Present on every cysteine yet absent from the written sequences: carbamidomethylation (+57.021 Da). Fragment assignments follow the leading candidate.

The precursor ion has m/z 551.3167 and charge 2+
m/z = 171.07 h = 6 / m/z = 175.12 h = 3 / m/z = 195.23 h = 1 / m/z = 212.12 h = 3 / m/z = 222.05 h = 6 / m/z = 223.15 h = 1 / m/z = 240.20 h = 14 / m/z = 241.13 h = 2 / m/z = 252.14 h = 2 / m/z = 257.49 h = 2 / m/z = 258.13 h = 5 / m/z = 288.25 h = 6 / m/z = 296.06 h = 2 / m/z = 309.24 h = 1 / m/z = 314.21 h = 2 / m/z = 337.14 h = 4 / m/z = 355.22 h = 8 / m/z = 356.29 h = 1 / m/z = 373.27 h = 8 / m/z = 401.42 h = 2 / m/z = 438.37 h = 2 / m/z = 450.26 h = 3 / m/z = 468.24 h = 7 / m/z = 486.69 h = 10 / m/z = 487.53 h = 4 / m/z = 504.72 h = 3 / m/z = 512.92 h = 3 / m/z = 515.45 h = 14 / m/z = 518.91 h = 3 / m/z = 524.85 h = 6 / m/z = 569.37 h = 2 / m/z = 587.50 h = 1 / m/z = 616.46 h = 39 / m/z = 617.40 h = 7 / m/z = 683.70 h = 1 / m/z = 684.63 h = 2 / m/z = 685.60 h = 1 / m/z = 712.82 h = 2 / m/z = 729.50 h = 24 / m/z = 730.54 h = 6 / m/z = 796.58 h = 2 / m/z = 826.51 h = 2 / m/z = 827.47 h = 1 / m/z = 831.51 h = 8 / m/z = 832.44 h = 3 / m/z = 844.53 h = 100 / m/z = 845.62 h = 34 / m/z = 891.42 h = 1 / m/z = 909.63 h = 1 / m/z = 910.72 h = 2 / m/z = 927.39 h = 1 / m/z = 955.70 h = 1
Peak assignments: 175.12 = y1, 288.25 = y2, 401.42 = y3, 515.45 = y4, 616.46 = y5, 729.50 = y6, 844.53 = y7, 486.69 = y8^2+, 373.27 = b3, 826.51 = y7-18, 240.20 = b2-18, 355.22 = b3-18, 468.24 = b4-18, 617.40 = y5 isotope, 730.54 = y6 isotope, 845.62 = y7 isotope
Interpretation: (+42.01)-SKDITNILR (prob. 0.85)
Mods: acetylation on the N-terminus
Calculated mass: 1100.6190 Da
Mass error: -0.1 ppm
Bond coverage: 8 of 8
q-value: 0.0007

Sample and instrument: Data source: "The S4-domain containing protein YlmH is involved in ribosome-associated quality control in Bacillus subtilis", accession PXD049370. The sample is from Bacillus subtilis subsp. subtilis str. 168. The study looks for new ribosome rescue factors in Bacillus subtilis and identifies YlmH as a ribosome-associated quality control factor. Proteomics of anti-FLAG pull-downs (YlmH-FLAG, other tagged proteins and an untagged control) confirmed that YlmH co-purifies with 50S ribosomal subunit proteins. FLAG-tagged protein pulled down with anti-FLAG M2 beads from LB-grown cells, SDS-PAGE, in-gel trypsin digestion, C18 cleanup; Easy-nLC 1200, 50 cm C18 column, 60 min gradient, Q Exactive Plus, HCD, label-free. enzyme=trypsin. Instrument for these spectra: Q Exactive Plus. Fragment masses are of low resolution, good to about 0.5 m/z.